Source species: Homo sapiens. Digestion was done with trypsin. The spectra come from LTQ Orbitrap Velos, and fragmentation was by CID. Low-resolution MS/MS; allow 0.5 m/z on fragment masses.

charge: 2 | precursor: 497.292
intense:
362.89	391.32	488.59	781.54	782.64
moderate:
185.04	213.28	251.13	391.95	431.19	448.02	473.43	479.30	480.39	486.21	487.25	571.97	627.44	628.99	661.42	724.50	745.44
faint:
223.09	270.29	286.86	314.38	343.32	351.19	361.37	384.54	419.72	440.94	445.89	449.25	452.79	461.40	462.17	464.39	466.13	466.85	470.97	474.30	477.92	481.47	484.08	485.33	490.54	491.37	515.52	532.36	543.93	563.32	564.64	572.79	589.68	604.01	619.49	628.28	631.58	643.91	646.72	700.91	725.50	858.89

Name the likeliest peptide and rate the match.
VLGPPVGQAR
How sure: very high
Not ruled out: none found

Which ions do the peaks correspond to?
b2: 213.28
b3: 270.29
y7²⁺: 362.89
y8²⁺: 391.32
y4: 431.19
y9²⁺: 448.02
b5: 464.39
p-H2O²⁺: 488.59
y6: 627.44
y6+i: 628.28
y7: 724.50
y7+i: 725.50
y8: 781.54
y8+i: 782.64

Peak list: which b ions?
b2, b3 and b5.